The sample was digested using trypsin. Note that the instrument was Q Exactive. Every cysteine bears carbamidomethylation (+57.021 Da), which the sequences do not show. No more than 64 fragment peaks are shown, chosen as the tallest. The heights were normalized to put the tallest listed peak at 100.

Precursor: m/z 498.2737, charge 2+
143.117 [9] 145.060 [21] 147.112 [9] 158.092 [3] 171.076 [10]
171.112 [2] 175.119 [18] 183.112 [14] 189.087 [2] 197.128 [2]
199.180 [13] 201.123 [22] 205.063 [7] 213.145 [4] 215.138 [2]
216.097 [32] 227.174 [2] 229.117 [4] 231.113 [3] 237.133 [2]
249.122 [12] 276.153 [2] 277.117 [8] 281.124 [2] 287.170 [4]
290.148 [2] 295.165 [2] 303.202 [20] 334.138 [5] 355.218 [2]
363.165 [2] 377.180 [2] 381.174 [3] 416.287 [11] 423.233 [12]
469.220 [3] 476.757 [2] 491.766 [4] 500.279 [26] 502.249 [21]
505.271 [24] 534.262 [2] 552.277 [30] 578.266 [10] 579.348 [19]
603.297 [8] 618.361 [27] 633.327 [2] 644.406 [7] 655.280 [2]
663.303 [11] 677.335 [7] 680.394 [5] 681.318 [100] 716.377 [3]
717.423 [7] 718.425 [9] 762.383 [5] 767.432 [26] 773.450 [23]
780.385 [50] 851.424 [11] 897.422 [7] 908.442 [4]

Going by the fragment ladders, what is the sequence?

Neutral mass 994.533 Da (precursor m/z 498.2737, 2+).

For the y series, read from the C-terminus and start from water plus a proton (19.018):
y1 147.112: +128.094 = K
y 303.202: +156.090 = possibly R, or G + V (order not shown)
y 416.287: +113.085 = L/I
y 579.348: +163.061 = Y
y 680.394: +101.046 = T
y 767.432: +87.038 = S
Intact peptide (MH+) less the final y ion: 228.11 = possibly D + L/I, or E + V, or M + P (order not shown)

Reading, N- to C-terminus: [228.11 Da]STYL[156.090 Da]K (unresolved stretches are given as masses). L stands for leucine or isoleucine, which have the same mass.

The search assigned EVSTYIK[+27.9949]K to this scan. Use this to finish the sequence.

Gap 228.11 -> EV (228.111)
Gap 156.090 -> K[+27.9949] (156.090)
Whole peptide: calculated 994.534 Da, measured 994.533.

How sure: good
Assignments: 147.112 = y1; 201.123 = a2; 229.117 = b2; 303.202 = y2; 416.287 = y3; 579.348 = y4; 680.394 = y5; 767.432 = y6